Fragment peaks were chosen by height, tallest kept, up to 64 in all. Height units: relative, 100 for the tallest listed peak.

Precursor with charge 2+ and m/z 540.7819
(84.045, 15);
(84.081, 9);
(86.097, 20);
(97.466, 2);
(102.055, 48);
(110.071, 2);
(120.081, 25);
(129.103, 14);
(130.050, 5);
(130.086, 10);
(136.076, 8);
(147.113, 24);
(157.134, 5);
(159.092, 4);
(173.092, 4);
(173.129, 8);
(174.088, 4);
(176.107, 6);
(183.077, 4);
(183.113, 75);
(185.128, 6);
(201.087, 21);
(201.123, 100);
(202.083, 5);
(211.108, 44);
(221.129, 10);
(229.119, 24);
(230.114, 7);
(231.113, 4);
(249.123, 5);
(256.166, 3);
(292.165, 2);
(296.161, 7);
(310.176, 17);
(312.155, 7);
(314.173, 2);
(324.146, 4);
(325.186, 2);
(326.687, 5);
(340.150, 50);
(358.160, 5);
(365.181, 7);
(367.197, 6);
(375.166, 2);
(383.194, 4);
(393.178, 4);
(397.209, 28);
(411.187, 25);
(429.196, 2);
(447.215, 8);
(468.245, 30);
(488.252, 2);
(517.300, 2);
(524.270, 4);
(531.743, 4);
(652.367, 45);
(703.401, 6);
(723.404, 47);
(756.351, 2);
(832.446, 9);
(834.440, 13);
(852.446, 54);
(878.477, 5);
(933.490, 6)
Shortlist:
1. EVEALAASYK (prob. 99%)
Mods: none
Formula: C48H77N11O17
Theoretical neutral mass: 1079.5499 Da
Mass error: -0.6 ppm
Bonds covered: 7 of 9
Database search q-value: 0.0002
Stretches of unproven order: E1-V2, L5-A6
Annotated peaks: 84.045 (imm E-H2O), 84.081 (imm K-NH3), 86.097 (imm L/I), 102.055 (a1), 129.103 (y1-H2O), 130.086 (y1-NH3), 136.076 (imm Y), 147.113 (y1), 157.134 (AL-CO internal), 173.092 (EA-CO internal), 183.077 (EA-H2O internal), 185.128 (AL internal), 201.087 (EA internal), 201.123 (a2), 211.108 (b2-H2O), 229.119 (b2), 230.114 (AAS internal), 256.166 (ALA internal), 292.165 (y2-H2O), 296.161 (EAL-H2O internal), 310.176 (y2), 314.173 (EAL internal), 326.687 (y6++), 340.150 (b3-H2O), 358.160 (b3), 393.178 (AASY internal), 397.209 (y3), 411.187 (b4-H2O), 429.196 (b4), 468.245 (y4), 524.270 (b5-H2O), 652.367 (y6), 723.404 (y7), 834.440 (y8-H2O), 852.446 (y8)

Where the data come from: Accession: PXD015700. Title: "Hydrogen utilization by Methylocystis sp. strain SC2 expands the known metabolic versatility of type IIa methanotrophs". Sampled organism(s): Methylocystis hydrogenophila. Experimental condition: strain: SC2; material: cells. Digestion protease: trypsin. The mass spectrometer used for acquisition was Q Exactive.